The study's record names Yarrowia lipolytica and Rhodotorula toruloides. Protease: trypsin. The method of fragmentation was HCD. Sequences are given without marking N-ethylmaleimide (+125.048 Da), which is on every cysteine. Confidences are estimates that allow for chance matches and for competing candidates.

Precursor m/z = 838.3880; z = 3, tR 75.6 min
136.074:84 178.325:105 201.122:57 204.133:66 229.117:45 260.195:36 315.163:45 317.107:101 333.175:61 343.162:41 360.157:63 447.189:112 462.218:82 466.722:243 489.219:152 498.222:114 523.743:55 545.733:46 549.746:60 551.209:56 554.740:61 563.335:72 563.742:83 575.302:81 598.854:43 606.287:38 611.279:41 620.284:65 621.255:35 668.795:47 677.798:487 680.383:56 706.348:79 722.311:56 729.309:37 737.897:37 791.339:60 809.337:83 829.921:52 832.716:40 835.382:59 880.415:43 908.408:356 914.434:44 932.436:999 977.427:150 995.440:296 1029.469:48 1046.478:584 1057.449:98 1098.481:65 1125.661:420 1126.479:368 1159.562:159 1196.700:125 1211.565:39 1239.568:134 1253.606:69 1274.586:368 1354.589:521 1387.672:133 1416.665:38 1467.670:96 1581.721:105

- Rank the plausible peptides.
  YGDRETSVSMLDINPEMLEEGK
Match confidence: almost certain, 99%

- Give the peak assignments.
  136.074 immonium Y, 201.122 internal-LD-CO, 204.133 y(2), 229.117 internal-LD, 315.163 y(3)-H2O, 333.175 y(3), 343.162 internal-DIN, 360.157 internal-MLD, 447.189 internal-SMLD, 462.218 y(4), 466.722 y(8)^2, 489.219 b(9)-H2O^2, 498.222 b(9)^2, 523.743 y(9)^2, 554.740 b(10)-H2O^2, 563.742 b(10)^2, 575.302 y(5), 611.279 b(11)-H2O^2, 620.284 b(11)^2, 621.255 b(5), 668.795 b(12)-H2O^2, 677.798 b(12)^2, 706.348 y(6), 722.311 b(6), 729.309 internal-PEMLEE, 809.337 b(7), 832.716 prec-NH3^3, 835.382 y(7), 880.415 a(8), 908.408 b(8), 914.434 y(8)-H2O, 932.436 y(8), 977.427 b(9)-H2O, 995.440 b(9), 1046.478 y(9), 1098.481 a(10), 1126.479 b(10), 1159.562 y(10), 1211.565 a(11), 1239.568 b(11), 1274.586 y(11), 1354.589 b(12), 1387.672 y(12), 1467.670 b(13), 1581.721 b(14)

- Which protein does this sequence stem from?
  2-methoxy-6-polyprenyl-1,4-benzoquinol methylase, mitochondrial (FGENESH: predicted gene_12.131, A0A0K3CNQ2, Rhodotorula toruloides), residues 152 to 173; the same sequence is also encoded elsewhere (other genes: 1).

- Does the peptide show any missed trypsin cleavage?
  1 skipped, after R4.